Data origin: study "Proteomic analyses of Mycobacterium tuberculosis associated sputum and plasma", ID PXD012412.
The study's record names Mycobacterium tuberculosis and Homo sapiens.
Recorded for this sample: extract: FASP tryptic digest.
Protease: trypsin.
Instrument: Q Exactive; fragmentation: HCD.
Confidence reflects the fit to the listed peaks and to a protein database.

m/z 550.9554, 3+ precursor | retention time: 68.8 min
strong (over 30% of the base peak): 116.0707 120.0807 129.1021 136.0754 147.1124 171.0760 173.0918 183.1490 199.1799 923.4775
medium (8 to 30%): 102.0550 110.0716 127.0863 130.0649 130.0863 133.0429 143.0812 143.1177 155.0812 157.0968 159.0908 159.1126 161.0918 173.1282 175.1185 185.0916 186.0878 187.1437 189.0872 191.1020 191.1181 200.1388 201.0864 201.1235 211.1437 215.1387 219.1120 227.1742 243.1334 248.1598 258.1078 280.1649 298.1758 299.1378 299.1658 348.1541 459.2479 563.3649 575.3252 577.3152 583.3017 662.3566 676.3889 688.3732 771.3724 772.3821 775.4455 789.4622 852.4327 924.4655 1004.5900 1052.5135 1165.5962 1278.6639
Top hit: STSPLLEAC(cam)EFLRK
Posterior probability: 99%
Modifications: carbamidomethylation on C9; Monoisotopic mass: 1649.8447 Da; Cleavages seen: 9 of 13; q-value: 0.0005; Organism: Homo sapiens; Measured neutral mass: 1649.844 Da; Termini: one end was not made by the enzyme; Order not fixed by the main ion series: S1-T2, C9-E10, F11-R13
Matched peaks:
- Imm-E, 102.06
- Imm-F, 120.08
- y1-18, 129.10
- y1-17, 130.09
- Imm-C(cam), 133.04
- y1, 147.11
- a2, 161.09
- b2-18, 171.08
- b2, 189.09
- y3-17^2+, 200.14
- b3-18, 258.11
- internal-SPL-18, 280.16
- internal-SPL, 298.18
- y11^3+, 459.25
- y4, 563.36
- y9^2+, 583.30
- y11^2+, 688.37
- y6, 852.43
- y7, 923.48
- y8, 1052.51
- y9, 1165.60
- y10, 1278.66